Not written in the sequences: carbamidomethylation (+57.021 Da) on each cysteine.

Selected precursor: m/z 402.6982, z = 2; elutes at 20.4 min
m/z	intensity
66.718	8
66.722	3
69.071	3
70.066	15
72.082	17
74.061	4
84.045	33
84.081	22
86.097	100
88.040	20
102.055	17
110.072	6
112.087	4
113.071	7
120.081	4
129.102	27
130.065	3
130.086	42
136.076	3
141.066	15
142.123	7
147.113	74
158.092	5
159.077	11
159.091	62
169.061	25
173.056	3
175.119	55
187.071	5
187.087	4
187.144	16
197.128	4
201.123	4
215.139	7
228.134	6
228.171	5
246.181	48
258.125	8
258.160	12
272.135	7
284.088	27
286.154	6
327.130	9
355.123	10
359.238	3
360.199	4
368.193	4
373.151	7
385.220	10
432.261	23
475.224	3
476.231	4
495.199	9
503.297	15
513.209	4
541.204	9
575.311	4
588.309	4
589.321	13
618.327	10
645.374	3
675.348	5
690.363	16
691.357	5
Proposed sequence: EGDAWVK
Match confidence: 0.99
PTMs: none
Calculated monoisotopic mass: 803.3814 Da
Matched intensity: 59%
Cleavages seen: 6 of 6
Protein match: Acetyl-coenzyme A synthetase (acsA, Q1D030)
Location: 366-372
Taxon: Myxococcus xanthus
Residues the ladder does not order: none
What each peak is:
147.113,y(1) +K
246.181,y(2) +V
432.261,y(3) +W
503.297,y(4) +A
618.327,y(5) +D
675.348,y(6) +G
187.071,b(2) +EG
129.102,y(1)-H2O
130.086,y(1)-NH3
228.171,y(2)-H2O
169.061,b(2)-H2O
284.088,b(3)-H2O
355.123,b(4)-H2O
541.204,b(5)-H2O
102.055,a(1)
159.077,a(2)
173.056,GD internal
258.125,AW internal
258.160,WV-CO internal
286.154,WV internal
373.151,DAW internal
72.082,imm V
84.045,imm E-H2O
84.081,imm K-NH3
88.040,imm D
159.091,imm W

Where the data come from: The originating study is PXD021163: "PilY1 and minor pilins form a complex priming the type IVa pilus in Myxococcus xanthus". The biological material was derived from Myxococcus xanthus DK 1622. Sample conditions: strain: DK1622 derivative. Enzyme: trypsin. Acquisition instrument: Q Exactive.